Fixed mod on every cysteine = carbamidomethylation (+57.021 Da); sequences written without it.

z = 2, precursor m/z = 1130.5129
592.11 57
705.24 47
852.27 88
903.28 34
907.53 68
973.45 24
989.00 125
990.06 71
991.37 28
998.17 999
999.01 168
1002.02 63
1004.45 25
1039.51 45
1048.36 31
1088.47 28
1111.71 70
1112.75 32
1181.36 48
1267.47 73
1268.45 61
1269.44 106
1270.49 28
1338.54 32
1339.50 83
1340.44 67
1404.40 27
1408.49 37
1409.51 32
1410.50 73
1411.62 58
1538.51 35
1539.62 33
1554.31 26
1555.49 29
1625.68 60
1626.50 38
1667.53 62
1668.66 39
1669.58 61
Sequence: YTPSGQSGAAASESLFISN(+0.98)HAY via the M+1 peak [highly likely]
Modified residues: deamidation on N19
Formula: C99H143N25O36
Calculated mass: 2258.0128 Da
Precursor neutral mass: 2259.011 Da (M+1 peak)
Order not shown by the fragments: P3-Q6, G8-A9, E13-L15, S18-Y22
Fragment matches:
ion	m/z
y5	592.11
y6 +I	705.24
y7 +F	852.27
y10 +ESL	1181.36
y12 +AS	1339.50
y13 +A	1410.50
y15 +GA	1538.51
y16 +S	1625.68
y20²⁺	998.17
y21²⁺ +T	1048.36
b11	991.37
y20-H2O²⁺	989.00
b10-NH3	903.28
b11-H2O	973.45
y12 M+1	1340.44
y13 M+1	1411.62
y15 M+1	1539.62
y16 M+1	1626.50

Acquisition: The protease here was trypsin. The spectra were recorded with CID fragmentation. Fragment m/z values are accurate only to about 0.5.